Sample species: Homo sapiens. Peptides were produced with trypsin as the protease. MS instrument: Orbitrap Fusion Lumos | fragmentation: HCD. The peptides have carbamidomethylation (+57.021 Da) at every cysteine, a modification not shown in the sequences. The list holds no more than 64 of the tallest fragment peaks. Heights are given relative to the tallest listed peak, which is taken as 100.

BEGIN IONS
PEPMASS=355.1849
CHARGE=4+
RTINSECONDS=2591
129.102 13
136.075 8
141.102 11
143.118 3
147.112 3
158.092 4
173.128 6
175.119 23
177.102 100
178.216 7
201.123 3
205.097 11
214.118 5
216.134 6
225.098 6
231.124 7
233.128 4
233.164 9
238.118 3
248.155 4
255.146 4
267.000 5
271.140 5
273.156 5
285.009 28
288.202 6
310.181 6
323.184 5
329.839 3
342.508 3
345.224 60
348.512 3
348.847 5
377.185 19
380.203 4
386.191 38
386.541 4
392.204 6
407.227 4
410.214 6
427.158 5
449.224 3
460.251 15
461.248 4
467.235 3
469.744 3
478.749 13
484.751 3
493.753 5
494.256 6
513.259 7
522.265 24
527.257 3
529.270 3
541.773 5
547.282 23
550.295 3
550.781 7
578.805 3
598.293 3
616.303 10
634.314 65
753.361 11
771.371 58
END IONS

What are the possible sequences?
GFLSK[GG]HSSDGLR (confident, 99%)

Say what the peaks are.
177.102  a2
634.314  y6
345.224  y3
771.371  y7
386.191  y7 2+
547.282  y5
175.119  y1
377.185  y7-H2O 2+
460.251  y4
205.097  b2
753.361  y7-H2O
616.303  y6-H2O
225.098  HS internal
173.128  LS-CO internal
288.202  y2
541.773  y9-H2O 2+
427.158  HSSD internal
158.092  y1-NH3
380.203  K[GG]H internal
529.270  y5-H2O
449.224  SK[GG]H-H2O internal
467.235  SK[GG]H internal
201.123  LS internal

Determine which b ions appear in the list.
b2.

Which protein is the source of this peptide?
E3 ubiquitin-protein ligase RNF213 (RNF213, Q63HN8), residues 4811 to 4822.

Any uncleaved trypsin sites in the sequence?
Missed sites: 0.

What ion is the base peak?
It is a2 at m/z 177.102: the first 2 residues (GF), charge 1+, minus CO.